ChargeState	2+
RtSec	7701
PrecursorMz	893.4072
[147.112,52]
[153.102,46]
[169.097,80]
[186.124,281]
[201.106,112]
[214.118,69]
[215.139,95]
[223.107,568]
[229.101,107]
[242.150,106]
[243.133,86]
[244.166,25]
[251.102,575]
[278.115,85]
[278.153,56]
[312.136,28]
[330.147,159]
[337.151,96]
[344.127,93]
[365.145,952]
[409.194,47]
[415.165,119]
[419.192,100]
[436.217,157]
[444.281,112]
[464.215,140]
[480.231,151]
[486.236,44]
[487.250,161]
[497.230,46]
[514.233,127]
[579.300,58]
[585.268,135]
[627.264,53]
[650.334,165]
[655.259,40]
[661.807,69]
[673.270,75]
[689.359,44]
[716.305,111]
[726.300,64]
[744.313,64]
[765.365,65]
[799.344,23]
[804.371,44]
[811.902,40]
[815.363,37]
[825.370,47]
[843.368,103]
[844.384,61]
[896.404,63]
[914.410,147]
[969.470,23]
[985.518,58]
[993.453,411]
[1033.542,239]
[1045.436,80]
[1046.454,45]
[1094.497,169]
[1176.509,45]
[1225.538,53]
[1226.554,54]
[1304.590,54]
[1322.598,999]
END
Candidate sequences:
1. SYNVPMTPMDAVAMMK	very high, 99%
Formula: C76H124N18O23S4
Monoisotopic mass: 1784.7970 Da
Mass error: +1.6 ppm
Share of listed intensity explained: 75%
Bonds covered: 14 of 15
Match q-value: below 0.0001
Species: Bdellovibrio bacteriovorus
Neutral mass: 1784.800 Da
Residues the ladder does not order: S1-Y2
Ions assigned: y1 (147.11), internal NV-CO (186.12), internal PM-CO (201.11), internal NV (214.12), a2 (223.11), internal PM (229.10), internal AVA (242.15), b2 (251.10), internal YN (278.12), y2 (278.15), internal PMT-H2O (312.14), internal PMT (330.15), a3 (337.15), internal PMD (344.13), b3 (365.15), y3 (409.19), internal PMDA (415.17), a4 (436.22), b4 (464.22), y4 (480.23), y9++ (497.23), internal PMDAV (514.23), y5 (579.30), internal PMDAVA (585.27), y6 (650.33), y12++ (661.81), internal PMTPMD (673.27), y7 (765.37), y8 (896.40), y9 (993.45), y10 (1094.50), y11 (1225.54), y12-H2O (1304.59), y12 (1322.60)

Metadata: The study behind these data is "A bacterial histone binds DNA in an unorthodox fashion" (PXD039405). Sample conditions: organism: Bdellovibrio bacteriovorus; material: cells; extract: whole cell extract; method: Q Exactive, HCD, 120 min gradient. Proteins were subjected to digestion with trypsin. Method used for fragmentation: HCD.